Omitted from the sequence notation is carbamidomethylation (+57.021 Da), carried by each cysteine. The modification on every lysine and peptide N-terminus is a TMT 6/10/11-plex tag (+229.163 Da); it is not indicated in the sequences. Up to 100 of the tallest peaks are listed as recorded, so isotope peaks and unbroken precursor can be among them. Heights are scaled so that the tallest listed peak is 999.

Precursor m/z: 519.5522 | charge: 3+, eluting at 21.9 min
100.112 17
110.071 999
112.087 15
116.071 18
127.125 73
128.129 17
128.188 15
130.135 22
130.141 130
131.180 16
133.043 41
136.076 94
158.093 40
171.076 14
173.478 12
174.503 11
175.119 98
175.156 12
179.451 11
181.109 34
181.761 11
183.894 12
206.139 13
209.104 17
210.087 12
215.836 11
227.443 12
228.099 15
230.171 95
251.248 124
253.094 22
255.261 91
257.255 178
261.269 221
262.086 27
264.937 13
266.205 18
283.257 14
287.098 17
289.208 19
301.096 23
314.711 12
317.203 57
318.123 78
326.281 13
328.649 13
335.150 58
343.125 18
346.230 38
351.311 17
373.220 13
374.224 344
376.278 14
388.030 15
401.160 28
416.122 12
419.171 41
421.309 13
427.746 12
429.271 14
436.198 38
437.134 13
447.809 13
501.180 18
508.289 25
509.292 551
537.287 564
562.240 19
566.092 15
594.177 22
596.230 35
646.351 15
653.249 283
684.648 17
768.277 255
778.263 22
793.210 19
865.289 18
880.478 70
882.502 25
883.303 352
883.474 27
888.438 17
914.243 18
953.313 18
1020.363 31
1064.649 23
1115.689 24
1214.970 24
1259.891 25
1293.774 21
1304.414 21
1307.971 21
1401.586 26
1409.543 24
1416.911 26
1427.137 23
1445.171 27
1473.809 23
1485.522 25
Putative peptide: SGYHDDGCTCR
ID confidence: confident
Mods: only the fixed ones
Chemical formula: C58[13C]4H94N19[15N]O23S2
Calculated mass: 1555.6347 Da
Mass error: +0.1 ppm
Share of listed intensity explained: 71%
Bonds covered: 10 of 10
Observed mass: 1555.635 Da
Order not fixed by the main ion series: none
Peak labels:
imm H	110.07
imm R-NH3	112.09
reporter ion	127.13
reporter ion	128.13
reporter ion	130.14
reporter ion	130.14
imm C(cam)	133.04
imm Y	136.08
y1-NH3	158.09
y1	175.12
y3-NH3^2+	210.09
cleaved tag	230.17
internal HD	253.09
internal CT	262.09
a1	289.21
b1	317.20
y2-NH3	318.12
y2	335.15
a2	346.23
b2	374.22
y3-NH3	419.17
y3	436.20
a3	509.29
b3	537.29
y4	596.23
y5	653.25
y6	768.28
y7-H2O	865.29
y7	883.30
y8	1020.36

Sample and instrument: The sample was prepared from Mytilus galloprovincialis. Sample details: run type: fraction series; material: gills; mixed conditions: control, solvent control (acetone) and TDCPP 10 µg/L at 7 and 28 days; extract: high pH reversed-phase peptide fraction; fraction: fraction 4. Proteins were digested with trypsin. Tandem mass spectra were obtained on LTQ Orbitrap Elite.